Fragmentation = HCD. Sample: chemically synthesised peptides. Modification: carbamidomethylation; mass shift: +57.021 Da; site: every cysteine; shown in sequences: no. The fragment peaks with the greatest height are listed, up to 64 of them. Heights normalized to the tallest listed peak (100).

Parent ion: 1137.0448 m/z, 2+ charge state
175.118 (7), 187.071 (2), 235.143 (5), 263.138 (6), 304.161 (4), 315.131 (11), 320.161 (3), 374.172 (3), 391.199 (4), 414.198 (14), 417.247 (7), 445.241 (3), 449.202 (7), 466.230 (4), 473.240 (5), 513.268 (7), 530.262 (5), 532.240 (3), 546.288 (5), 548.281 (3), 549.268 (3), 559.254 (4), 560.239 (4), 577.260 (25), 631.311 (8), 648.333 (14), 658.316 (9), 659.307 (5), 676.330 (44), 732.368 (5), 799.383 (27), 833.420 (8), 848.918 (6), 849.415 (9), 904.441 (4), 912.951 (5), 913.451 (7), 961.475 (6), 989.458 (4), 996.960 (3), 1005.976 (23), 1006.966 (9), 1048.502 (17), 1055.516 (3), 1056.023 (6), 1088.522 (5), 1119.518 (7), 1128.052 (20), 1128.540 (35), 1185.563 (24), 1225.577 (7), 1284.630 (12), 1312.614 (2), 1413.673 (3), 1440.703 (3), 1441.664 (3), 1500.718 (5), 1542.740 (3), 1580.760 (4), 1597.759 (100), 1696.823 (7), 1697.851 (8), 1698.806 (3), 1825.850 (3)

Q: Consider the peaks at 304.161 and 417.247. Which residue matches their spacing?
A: The gap is 113.086, which matches leucine or isoleucine (L/I), residue mass 113.084.

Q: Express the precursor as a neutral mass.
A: 2272.075 Da. Working: subtract the proton mass 1.00728 from the m/z, then multiply by 2.

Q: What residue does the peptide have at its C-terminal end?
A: R (arginine).

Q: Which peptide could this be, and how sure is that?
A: YVGEQVPSEVHSQTWELER
Assignment confidence: 0.99

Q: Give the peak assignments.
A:
- 1597.759: y13
- 676.330: b6
- 1128.540: parent-NH3++
- 799.383: y13++
- 577.260: b5
- 1185.563: y9
- 1005.976: y17++
- 1128.052: parent-H2O++
- 1048.502: y8
- 414.198: int VGEQ
- 648.333: a6
- 1284.630: y10
- 315.131: int GEQ
- 849.415: y14++ isotope
- 658.316: b6-H2O
- 833.420: y6
- 449.202: b4
- 913.451: y15++ isotope
- 1225.577: b11
- 175.118: y1
- 417.247: y3
- 1696.823: y14
- 848.918: y14++
- 961.475: y7
- 263.138: b2
- 1056.023: y18++ isotope
- 659.307: b6-NH3
- 235.143: a2
- 732.368: y5
- 912.951: y15++
- 546.288: y4
- 530.262: int TWEL
- 1088.522: b10
- 1500.718: y12
- 904.441: y15-NH3++
- 560.239: b5-NH3
- 989.458: b9
- 304.161: y2
- 559.254: b5-H2O
- 549.268: a5
- 1055.516: y18++
- 320.161: b3
- 996.960: y17-H2O++
- 1413.673: y11
- 1312.614: b12
- 187.071: int GE

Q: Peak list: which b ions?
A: b2, b3, b4, b5, b6, b9, b10, b11 and b12.

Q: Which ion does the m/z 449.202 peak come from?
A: The annotation at m/z 449.202 is b4, which stands for the first 4 residues (YVGE), charge 1+.

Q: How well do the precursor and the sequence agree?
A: We calculate m/z 1137.0453, so the error is -0.4 ppm.